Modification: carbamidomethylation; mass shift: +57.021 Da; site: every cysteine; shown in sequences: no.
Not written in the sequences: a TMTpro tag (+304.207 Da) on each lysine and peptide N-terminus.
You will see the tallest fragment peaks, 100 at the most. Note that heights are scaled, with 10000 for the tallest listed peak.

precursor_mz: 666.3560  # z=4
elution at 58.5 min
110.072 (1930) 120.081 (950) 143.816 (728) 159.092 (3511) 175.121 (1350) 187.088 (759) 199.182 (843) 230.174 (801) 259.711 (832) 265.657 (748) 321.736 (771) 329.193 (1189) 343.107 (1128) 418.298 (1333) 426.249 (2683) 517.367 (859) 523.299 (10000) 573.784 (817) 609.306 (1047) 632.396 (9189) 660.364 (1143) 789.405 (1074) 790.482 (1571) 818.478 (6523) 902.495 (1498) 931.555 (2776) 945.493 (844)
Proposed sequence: LVDWIILQCAEDIEHPPPGR 99%
Chemical formula: C114[13C]7H189N29[15N]2O34S
Precursor mass error: +1.5 ppm
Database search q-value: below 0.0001
Neutral mass: 2661.395 Da
Labelled peaks:
175.121,y1
329.193,y3
426.249,y4
523.299,y5
660.364,y6
789.405,y7
902.495,y8
573.784,y10²⁺
609.306,y11²⁺
418.298,b1
517.367,b2
632.396,b3
818.478,b4
931.555,b5
790.482,a4
110.072,imm H
159.092,imm W

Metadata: Sample origin: Mus musculus. Recorded for this sample: material: medial prefrontal cortex. Cleaved with trypsin. The instrument was Orbitrap Fusion Lumos.